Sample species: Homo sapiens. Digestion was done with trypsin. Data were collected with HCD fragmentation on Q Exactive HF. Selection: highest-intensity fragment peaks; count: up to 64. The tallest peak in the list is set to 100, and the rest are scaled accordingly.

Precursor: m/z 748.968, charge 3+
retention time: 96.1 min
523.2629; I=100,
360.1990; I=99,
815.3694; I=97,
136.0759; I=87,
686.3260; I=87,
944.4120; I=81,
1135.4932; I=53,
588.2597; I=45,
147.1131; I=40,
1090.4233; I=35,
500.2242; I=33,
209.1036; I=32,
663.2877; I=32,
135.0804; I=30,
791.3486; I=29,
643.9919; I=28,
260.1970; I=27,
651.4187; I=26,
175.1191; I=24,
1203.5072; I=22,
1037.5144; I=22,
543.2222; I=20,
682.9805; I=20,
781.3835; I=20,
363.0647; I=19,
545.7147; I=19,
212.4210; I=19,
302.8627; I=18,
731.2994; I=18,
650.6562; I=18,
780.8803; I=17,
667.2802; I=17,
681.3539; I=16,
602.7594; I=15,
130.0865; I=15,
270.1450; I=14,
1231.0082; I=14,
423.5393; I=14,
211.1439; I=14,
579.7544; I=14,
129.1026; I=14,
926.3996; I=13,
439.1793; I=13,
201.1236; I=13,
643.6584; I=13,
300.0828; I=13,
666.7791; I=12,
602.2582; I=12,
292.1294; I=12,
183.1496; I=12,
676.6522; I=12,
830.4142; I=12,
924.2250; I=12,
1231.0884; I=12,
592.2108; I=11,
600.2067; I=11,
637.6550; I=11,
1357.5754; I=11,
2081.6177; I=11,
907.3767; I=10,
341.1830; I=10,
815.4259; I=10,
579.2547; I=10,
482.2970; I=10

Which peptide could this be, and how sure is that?
AHSGFYQDDS(ph)LEEYYGQR (very high, 98%)

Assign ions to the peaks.
136.0759 Y immonium, 175.1191 y1, 209.1036 b2, 292.1294 internal YQ, 360.1990 y3, 500.2242 b5, 523.2629 y4, 545.7147 b10-98^2, 602.2582 b11-98^2, 602.7594 b11-98^2+i, 663.2877 b6, 666.7791 b12-98^2, 667.2802 b12-98^2+i, 686.3260 y5, 731.2994 b13-98^2, 791.3486 b7, 815.3694 y6, 926.3996 y7-18, 944.4120 y7, 1090.4233 b10-98, 1203.5072 b11-98

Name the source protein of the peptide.
Immunoglobulin-like domain-containing receptor 2 (ILDR2, Q71H61), residues 464 to 481.

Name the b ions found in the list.
b2, b5, b6 and b7.